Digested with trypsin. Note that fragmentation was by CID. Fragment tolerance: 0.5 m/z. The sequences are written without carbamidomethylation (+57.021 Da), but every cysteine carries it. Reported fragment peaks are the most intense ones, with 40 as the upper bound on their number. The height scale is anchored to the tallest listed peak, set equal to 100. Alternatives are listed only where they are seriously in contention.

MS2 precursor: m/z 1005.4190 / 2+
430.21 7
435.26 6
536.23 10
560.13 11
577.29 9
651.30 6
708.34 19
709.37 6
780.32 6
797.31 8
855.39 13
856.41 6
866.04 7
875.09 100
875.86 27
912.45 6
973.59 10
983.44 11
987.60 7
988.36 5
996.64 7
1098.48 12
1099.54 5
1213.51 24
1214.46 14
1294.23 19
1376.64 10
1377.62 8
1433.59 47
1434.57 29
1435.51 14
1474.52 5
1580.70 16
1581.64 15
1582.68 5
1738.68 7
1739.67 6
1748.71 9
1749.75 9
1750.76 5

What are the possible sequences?
M(+15.99)NPAFGYDDQFGDTYPR, near certain, 99%

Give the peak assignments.
b4 430.21, y3 435.26, y4 536.23, b5-17 560.13, b5 577.29, y5 651.30, y6 708.34, y6+i 709.37, b7-17 780.32, b7 797.31, y7 855.39, y7+i 856.41, y15-18(2+) 866.04, y15(2+) 875.09, b8 912.45, y8 983.44, precursor-18(2+) 996.64, y9 1098.48, y9+i 1099.54, y10 1213.51, y10+i 1214.46, y11 1376.64, y11+i 1377.62, y12 1433.59, y12+i 1434.57, b13 1474.52, y13 1580.70, y13+i 1581.64, b15 1738.68, b15+i 1739.67, y15 1748.71, y15+i 1749.75

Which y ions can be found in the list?
y3, y4, y5, y6, y7, y8, y9, y10, y11, y12, y13 and y15.

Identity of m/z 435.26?
You are looking at y3 at m/z 435.26, which corresponds to the last 3 residues (YPR), charge 1+.